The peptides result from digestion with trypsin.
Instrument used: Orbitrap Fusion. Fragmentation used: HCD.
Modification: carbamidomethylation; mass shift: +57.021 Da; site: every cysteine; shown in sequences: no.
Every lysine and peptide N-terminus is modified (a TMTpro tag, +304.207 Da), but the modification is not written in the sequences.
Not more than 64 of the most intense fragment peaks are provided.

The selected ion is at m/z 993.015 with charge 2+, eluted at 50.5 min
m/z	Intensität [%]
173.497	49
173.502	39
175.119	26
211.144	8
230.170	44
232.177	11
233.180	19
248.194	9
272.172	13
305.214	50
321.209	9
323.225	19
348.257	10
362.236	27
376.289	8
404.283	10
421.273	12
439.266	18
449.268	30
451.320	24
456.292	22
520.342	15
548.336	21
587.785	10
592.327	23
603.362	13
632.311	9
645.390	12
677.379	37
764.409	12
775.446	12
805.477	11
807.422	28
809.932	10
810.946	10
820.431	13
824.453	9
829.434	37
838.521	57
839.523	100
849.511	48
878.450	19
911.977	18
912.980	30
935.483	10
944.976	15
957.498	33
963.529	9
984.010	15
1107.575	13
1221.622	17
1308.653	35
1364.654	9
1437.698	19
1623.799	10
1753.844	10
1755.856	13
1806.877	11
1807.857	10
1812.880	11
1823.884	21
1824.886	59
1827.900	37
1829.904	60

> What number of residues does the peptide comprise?
Number of residues: 17.

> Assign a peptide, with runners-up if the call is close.
GSVESNGSSTATFPLRA
ID confidence: 0.99
Other contenders: none

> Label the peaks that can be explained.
{"305.214": "intact tag", "677.379": "b4", "1308.653": "y13", "449.268": "b2", "362.236": "b1", "456.292": "y4", "548.336": "b3", "1437.698": "y14", "878.450": "b6", "439.266": "y4-NH3", "1221.622": "y12", "520.342": "a3", "984.010": "p-H2O++", "603.362": "y5", "1107.575": "y11", "764.409": "b5", "421.273": "a2", "775.446": "y7", "935.483": "b7", "1623.799": "y16", "1364.654": "b12-H2O", "963.529": "y9"}

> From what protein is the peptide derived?
Neural cell adhesion molecule L1-like protein (Chl1, M0RC17), residues 1208 to 1224.

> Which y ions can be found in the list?
y4, y5, y7, y9, y11, y12, y13, y14 and y16.

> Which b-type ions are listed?
b1, b2, b3, b4, b5, b6 and b7.

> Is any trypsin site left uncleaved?
Missed cleavage count: 1; located after R16.